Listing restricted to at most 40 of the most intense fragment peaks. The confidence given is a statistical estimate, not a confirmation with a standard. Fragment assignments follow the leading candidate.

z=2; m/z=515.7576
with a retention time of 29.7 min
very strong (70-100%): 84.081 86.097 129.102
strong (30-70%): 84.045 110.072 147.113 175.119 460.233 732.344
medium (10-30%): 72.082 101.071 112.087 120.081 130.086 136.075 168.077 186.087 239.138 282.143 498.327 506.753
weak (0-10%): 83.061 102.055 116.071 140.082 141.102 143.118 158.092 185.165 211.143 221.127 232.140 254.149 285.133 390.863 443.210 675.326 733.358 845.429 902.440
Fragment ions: {"175.119": "y1+ +R", "232.140": "y2+ +G", "460.233": "y4+ +PM", "675.326": "y6+ +SQ", "732.344": "y7+ +G", "845.429": "y8+ +L", "186.087": "b2+ +QG", "443.210": "y4-NH3+", "168.077": "b2-H2O+", "282.143": "b3-NH3+", "101.071": "a1+", "158.092": "a2+", "506.753": "p-H2O++", "84.045": "Q-NH3 immonium", "86.097": "L/I immonium", "112.087": "R-NH3 immonium"}
Interpretation: QGLGSQPMGR
Assignment confidence: firm
Not ruled out: -
Modified residues: none
Molecular formula: C41H71N15O14S
Mass error: -1.9 ppm
Share of listed intensity explained: 46%
Cleavages seen: 6 of 9
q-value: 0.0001
Neutral mass: 1029.501 Da
Order not fixed by the main ion series: Q1-G2, S5-Q6, P7-M8

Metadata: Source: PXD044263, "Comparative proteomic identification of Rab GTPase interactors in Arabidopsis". The sample material stems from Arabidopsis thaliana. Proteolysis: trypsin. Mass spectrometer used: Q Exactive.